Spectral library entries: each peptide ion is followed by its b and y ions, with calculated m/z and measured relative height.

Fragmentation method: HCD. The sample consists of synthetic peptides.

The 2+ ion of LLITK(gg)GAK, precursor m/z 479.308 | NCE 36
147.113 90 <y_1>
218.150 40 <y_2>
227.175 440 <b_2>
275.171 300 <y_3>
366.224 10 <y_6++>
517.309 400 <y_4>
618.357 790 <y_5>
731.441 1000 <y_6>
844.525 230 <y_7>

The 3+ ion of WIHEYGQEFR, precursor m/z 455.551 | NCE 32
175.119 420 <y_1>
322.187 1000 <y_2>
365.171 20 <b_5++>
393.682 50 <b_6++>
437.230 190 <b_3>
451.230 680 <y_3>
533.241 250 <y_8++>
566.272 110 <b_4>
579.289 210 <y_4>
589.783 50 <y_9++>
636.310 530 <y_5>
729.336 40 <b_5>
786.357 110 <b_6>
799.373 310 <y_6>
914.416 20 <b_7>
928.416 300 <y_7>

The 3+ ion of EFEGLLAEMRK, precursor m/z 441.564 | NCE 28
147.113 20 <y_1>
277.118 50 <b_2>
282.152 60 <y_4++>
303.214 30 <y_2>
317.671 260 <y_5++>
374.213 550 <y_6++>
430.755 120 <y_7++>
434.254 260 <y_3>
459.265 730 <y_8++>
523.787 440 <y_9++>
563.297 440 <y_4>
597.321 40 <y_10++>
634.334 1000 <y_5>
747.418 460 <y_6>
860.502 20 <y_7>
917.524 50 <y_8>

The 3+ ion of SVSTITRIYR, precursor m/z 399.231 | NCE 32
175.119 220 <y_1>
187.108 90 <b_2>
338.182 30 <y_2>
354.711 30 <y_5++>
411.253 40 <y_6++>
451.266 60 <y_3>
461.777 70 <y_7++>
505.293 1000 <y_8++>
554.827 70 <y_9++>

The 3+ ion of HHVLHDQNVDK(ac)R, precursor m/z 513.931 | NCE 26
138.066 20 <b_2++>
175.119 30 <y_1>
275.125 340 <b_2>
312.672 130 <b_5++>
345.224 960 <y_2>
370.185 430 <b_6++>
374.194 80 <b_3>
401.214 20 <y_6++>
434.215 340 <b_7++>
458.728 60 <y_7++>
460.251 310 <y_3>
487.278 180 <b_4>
491.236 410 <b_8++>
527.257 320 <y_8++>
540.770 180 <b_9++>
559.320 210 <y_4>
583.799 180 <y_9++>
598.284 840 <b_10++>
624.336 160 <b_5>
633.333 630 <y_10++>
673.363 410 <y_5>
701.863 1000 <y_11++>
739.363 20 <b_6>
801.421 200 <y_6>
916.448 280 <y_7>

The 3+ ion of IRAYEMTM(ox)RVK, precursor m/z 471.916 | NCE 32
147.113 210 <y_1>
246.181 30 <y_2>
252.650 10 <b_4++>
270.192 50 <b_2>
275.163 20 <y_4++>
317.171 80 <b_5++>
325.686 80 <y_5++>
341.230 80 <b_3>
382.692 20 <b_6++>
391.207 80 <y_6++>
402.282 80 <y_3>
433.215 30 <b_7++>
504.293 350 <b_4>
549.318 170 <y_4>
572.778 20 <y_9++>
584.784 160 <b_9++>
633.336 1000 <b_5>
650.365 260 <y_5>
650.829 10 <y_10++>
764.376 190 <b_6>
781.406 60 <y_6>
865.424 20 <b_7>

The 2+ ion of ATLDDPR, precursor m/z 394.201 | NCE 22
173.092 280 <b_2>
175.119 10 <y_1>
272.172 1000 <y_2>
308.158 90 <y_5++>
358.682 60 <y_6++>
387.199 40 <y_3>
401.203 20 <b_4>
502.226 230 <y_4>
516.230 50 <b_5>
615.310 520 <y_5>
716.357 40 <y_6>

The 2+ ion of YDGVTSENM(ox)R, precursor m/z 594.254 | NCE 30
175.119 40 <y_1>
279.098 330 <b_2>
322.154 20 <y_2>
336.119 550 <b_3>
377.163 60 <y_6++>
435.187 60 <b_4>
436.197 80 <y_3>
536.235 30 <b_5>
565.240 80 <y_4>
652.272 330 <y_5>
753.320 1000 <y_6>
852.388 60 <y_7>
909.409 350 <y_8>
1024.436 160 <y_9>

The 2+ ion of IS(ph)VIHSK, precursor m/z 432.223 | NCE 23
147.113 160 <y_1>
234.145 450 <y_2>
281.090 470 <b_2>
292.182 50 <y_5++>
371.204 560 <y_3>
375.681 360 <y_6++>
484.288 600 <y_4>
583.356 850 <y_5>
630.301 60 <b_5>
750.355 1000 <y_6>

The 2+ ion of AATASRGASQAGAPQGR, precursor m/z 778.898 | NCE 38
143.081 180 <b_2>
175.119 430 <y_1>
232.140 200 <y_2>
244.129 330 <b_3>
315.166 60 <b_4>
360.199 50 <y_3>
402.198 40 <b_5>
451.228 60 <b_10++>
457.252 730 <y_4>
486.746 40 <b_11++>
515.257 70 <b_12++>
528.289 160 <y_5>
550.776 20 <b_13++>
558.299 270 <b_6>
578.302 100 <y_12++>
585.310 410 <y_6>
599.302 30 <b_14++>
615.321 50 <b_7>
621.819 80 <y_13++>
656.347 340 <y_7>
657.337 160 <y_14++>
686.358 70 <b_8>
707.861 60 <y_15++>
743.379 50 <y_16++>
773.390 90 <b_9>
784.406 200 <y_8>
871.438 490 <y_9>
901.449 150 <b_10>
942.475 250 <y_10>
972.486 120 <b_11>
999.497 1000 <y_11>
1029.507 270 <b_12>
1100.544 990 <b_13>
1197.597 10 <b_14>
1325.656 50 <b_15>
1382.677 130 <b_16>

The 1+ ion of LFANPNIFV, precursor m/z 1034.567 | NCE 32
261.160 780 <b_2>
265.155 150 <y_2>
332.197 340 <b_3>
446.240 570 <b_4>
543.293 240 <b_5>
589.334 1000 <y_5>
657.336 460 <b_6>
770.420 420 <b_7>
917.488 110 <b_8>

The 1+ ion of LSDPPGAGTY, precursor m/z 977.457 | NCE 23
413.203 10 <b_4>
510.256 20 <b_5>
565.262 140 <y_6>
567.277 40 <b_6>
638.314 280 <b_7>
662.314 1000 <y_7>
695.336 90 <b_8>
777.341 160 <y_8>
796.384 170 <b_9>